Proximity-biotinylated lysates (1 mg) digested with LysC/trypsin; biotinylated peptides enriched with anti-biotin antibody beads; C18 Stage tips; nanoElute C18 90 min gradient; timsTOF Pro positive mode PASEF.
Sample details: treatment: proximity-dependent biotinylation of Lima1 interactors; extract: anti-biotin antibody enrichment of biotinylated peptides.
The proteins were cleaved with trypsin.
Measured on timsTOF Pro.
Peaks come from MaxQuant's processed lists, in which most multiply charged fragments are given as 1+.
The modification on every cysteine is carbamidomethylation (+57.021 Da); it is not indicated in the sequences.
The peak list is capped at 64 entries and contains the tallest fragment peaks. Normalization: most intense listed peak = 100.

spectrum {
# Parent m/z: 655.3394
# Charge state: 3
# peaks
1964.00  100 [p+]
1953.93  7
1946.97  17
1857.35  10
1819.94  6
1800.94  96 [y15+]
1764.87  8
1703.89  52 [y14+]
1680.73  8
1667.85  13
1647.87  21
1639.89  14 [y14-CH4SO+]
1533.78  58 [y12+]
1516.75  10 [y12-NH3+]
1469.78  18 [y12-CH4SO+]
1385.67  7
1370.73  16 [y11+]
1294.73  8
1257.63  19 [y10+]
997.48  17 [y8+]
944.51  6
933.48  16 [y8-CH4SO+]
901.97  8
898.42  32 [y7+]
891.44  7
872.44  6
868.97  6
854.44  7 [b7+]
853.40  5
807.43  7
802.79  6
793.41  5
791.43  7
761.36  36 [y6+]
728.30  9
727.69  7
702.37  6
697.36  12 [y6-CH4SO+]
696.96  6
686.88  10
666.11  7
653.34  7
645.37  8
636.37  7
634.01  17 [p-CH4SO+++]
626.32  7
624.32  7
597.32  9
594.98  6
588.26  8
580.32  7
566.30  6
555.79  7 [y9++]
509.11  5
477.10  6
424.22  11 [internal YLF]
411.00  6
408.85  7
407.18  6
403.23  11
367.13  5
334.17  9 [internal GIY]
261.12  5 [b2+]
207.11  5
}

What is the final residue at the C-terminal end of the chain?
Residue: arginine (R).

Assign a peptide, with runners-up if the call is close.
YPGIYLFLVHPNEM[Oxidation]VR
Probability correct: 99%

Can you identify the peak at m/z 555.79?
The peak at m/z 555.79 is y9++: the last 9 residues (LVHPNEMVR), charge 2+.

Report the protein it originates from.
Probable helicase senataxin (Setx, A2AKX3), residues 153 to 168.

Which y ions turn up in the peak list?
y6, y7, y8, y9, y10, y11, y12, y14 and y15.